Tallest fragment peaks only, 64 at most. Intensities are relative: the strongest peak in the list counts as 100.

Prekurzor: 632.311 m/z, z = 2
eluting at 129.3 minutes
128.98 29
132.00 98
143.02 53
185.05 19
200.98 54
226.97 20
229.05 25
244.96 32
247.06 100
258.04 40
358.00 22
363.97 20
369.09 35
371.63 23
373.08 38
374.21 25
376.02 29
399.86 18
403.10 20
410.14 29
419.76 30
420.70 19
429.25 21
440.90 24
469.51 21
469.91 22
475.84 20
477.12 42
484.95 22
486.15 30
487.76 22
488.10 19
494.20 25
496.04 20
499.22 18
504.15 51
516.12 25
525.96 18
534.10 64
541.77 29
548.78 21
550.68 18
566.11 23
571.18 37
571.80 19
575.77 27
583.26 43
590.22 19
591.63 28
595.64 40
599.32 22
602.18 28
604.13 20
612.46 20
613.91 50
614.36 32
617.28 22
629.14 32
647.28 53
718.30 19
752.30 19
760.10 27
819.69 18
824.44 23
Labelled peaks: y1 +L (132.00) | y2 +D (247.06) | y3 +E (376.02) | y5 +GA (504.15) | y6 +L (617.28) | b3 +GIS (258.04) | b5 +EM[Oxidation] (534.10) | b6 +L (647.28) | y2-H2O (229.05) | y5-H2O (486.15) | b4-H2O (369.09) | b5-H2O (516.12) | a2 (143.02)
Likeliest peptide: GISEM[Oxidation]LLGAEDL
Confidence in the match: high, 99%
Modified residues: oxidation on M5
Elemental formula: C53H90N12O21S
Intensity explained: 32%
Backbone bonds with an ion: 7 of 11
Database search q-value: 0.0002
Precursor neutral mass: 1262.607 Da

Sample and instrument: The material is from Cupriavidus necator H16. Cell lysis and trypsin digestion by pressure cycling; nanoLC 240 min on Ultimate 3000 with Orbitrap Fusion Lumos, data-dependent OT-IT acquisition; label-free quantification in Proteome Discoverer. Experimental condition: strain: H16 (ATCC 17699); material: cell pellet; medium: defined minimal medium DSM 55 modified. Enzyme: trypsin. For these measurements the instrument was Orbitrap Fusion Lumos. Fragments were measured at unit resolution, so match them within 0.5 m/z.